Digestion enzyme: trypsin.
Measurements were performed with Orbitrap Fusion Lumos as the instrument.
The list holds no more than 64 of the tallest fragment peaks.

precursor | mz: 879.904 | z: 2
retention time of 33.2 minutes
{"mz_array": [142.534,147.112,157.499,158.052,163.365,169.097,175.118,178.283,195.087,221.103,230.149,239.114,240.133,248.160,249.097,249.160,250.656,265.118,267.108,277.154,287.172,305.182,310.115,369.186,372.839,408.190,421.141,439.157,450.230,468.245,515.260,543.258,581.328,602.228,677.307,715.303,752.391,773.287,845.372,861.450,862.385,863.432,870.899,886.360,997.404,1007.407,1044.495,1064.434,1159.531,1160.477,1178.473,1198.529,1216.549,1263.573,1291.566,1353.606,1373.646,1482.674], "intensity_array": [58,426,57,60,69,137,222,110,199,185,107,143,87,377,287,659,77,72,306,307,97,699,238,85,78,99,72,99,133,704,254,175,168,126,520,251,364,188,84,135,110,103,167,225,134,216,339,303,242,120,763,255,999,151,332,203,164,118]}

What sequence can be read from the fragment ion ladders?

The neutral mass calculated from the precursor m/z 879.904 and charge 2+ is 1757.793 Da.

y series read C-terminus first; origin at water plus a proton (19.018):
y1 147.112: +128.094 = K
y2 248.160: +101.048 = T
y3 305.182: +57.022 = G
y4 468.245: +163.063 = Y
y5 581.328: +113.083 = L/I
y7 752.391: +171.063 = a gap, perhaps G + N
y9 1044.495: +292.104 = a gap, perhaps E + Y
y10 1159.531: +115.036 = D
y11 1216.549: +57.018 = G
y12 1353.606: +137.057 = H
Whole peptide (MH+) minus the last y ion: 405.19 = an open gap

b ladder as read from the N-terminus, with a proton (1.007) as the base:
b2 277.154: +276.147 = a gap, perhaps L/I + Y
b4 543.258: +266.104 = a gap, perhaps E + H
b6 715.303: +172.045 = a gap, perhaps D + G
b8 1007.407: +292.104 = a gap, perhaps E + Y
b9 1064.434: +57.027 = G
b10 1178.473: +114.039 = N
b11 1291.566: +113.093 = L/I

The complement of y 1353.606 lies 129.05 from b 277.154: E

Combined: [276.147 Da]EHGD[292.104 Da]GNLYGTK. These steps give only the mass of each gap. Read L as L or I.

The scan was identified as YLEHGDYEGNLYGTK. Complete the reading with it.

Gap 276.147 -> YL (276.147)
Gap 292.104 -> YE (292.106)
Whole peptide: calculated 1757.790 Da, measured 1757.793.

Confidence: 99%
Peaks accounted for: 1216.549 y11, 1178.473 b10, 468.245 y4, 305.182 y3, 249.160 a2, 677.307 y12++, 147.112 y1, 248.160 y2, 752.391 y7, 1044.495 y9, 1291.566 b11, 277.154 b2, 267.108 internal-EH, 1064.434 b9, 249.097 internal-EH-H2O, 1198.529 y11-H2O, 515.260 a4, 715.303 b6, 1159.531 y10, 310.115 internal-HGD, 1007.407 b8, 1353.606 y12, 195.087 internal-HG, 543.258 b4, 581.328 y5, 870.899 precursor-H2O++, 239.114 internal-EH-CO, 450.230 y4-H2O, 230.149 y2-H2O, 863.432 y8-H2O, 439.157 internal-EHGD, 287.172 y3-H2O